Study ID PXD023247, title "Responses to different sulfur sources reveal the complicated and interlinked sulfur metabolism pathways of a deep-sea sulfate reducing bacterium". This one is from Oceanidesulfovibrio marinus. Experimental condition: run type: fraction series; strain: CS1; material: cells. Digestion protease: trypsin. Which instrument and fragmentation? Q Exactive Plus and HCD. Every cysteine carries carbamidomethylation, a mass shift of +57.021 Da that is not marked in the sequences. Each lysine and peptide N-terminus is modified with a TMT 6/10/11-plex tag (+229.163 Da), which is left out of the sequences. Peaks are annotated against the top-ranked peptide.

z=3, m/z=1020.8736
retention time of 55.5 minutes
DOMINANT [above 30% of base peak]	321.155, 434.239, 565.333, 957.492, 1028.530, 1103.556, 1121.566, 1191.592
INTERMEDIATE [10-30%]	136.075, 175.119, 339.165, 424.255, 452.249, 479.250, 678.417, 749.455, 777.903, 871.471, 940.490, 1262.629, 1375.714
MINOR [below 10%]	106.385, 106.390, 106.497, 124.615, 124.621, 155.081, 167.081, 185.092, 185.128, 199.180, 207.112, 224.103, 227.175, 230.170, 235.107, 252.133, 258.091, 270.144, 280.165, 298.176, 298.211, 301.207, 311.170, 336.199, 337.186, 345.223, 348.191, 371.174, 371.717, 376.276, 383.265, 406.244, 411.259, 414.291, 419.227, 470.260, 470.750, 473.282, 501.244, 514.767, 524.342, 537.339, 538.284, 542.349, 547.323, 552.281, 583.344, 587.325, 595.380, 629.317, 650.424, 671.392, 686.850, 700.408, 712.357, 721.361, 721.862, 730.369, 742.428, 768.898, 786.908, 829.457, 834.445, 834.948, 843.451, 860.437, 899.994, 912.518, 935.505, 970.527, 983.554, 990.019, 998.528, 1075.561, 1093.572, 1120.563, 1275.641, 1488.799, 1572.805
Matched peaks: 175.119 y1+ +R, 345.223 y3+ +GI, 473.282 y4+ +Q, 587.325 y5+ +N, 700.408 y6+ +I, 860.437 y7+ +C, 957.492 y8+ +P, 479.250 y8++, 1028.530 y9+ +A, 514.767 y9++, 1191.592 y10+ +Y, 1262.629 y11+ +A, 1375.714 y12+ +I, 1488.799 y13+ +I, 970.527 y18++, 301.207 b1+ +A, 414.291 b2+ +I, 542.349 b3+ +Q, 671.392 b4+ +E, 742.428 b5+ +A, 871.471 b6+ +E, 1121.566 b8+ +SY, 1275.641 b10+ +PG, 1572.805 b13+ +PSL, 524.342 b3-H2O+, 940.490 b7-H2O+, 1103.556 b8-H2O+, 1093.572 a8+, 155.081 internal-PG, 167.081 internal-PS-H2O, 185.092 internal-PS, 185.128 internal-IA, 199.180 internal-LI-CO, 207.112 internal-AY-CO, 227.175 internal-LI, 235.107 internal-AY, 252.133 internal-PGP, 258.091 internal-PC, 280.165 internal-PSL-H2O, 298.176 internal-PSL, 298.211 internal-IIA, 339.165 internal-PGPS, 348.191 internal-IAY, 371.174 internal-PCI, 411.259 internal-PSLI, 419.227 internal-IAYA, 452.249 internal-PGPSL, 565.333 internal-PGPSLI, 595.380 internal-PSLIIA, 136.075 immonium Y, 230.170 cleaved tag
Candidate sequences: {"AIQEAESYPGPSLIIAYAPCINQGIR": "very high, 99%"}
Chemical formula: C134[13C]4H219N34[15N]O41S | Calculated monoisotopic mass: 3059.5953 Da | Intensity explained: 69% | Cleavages seen: 20 of 25 | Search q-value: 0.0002 | Protein match: Pyruvate:ferredoxin oxidoreductase (nifJ, A0ABX6NC80) | Protein's organism: Oceanidesulfovibrio marinus | Stretches of unproven order: S7-Y8, P9-G10, P11-L13, G24-I25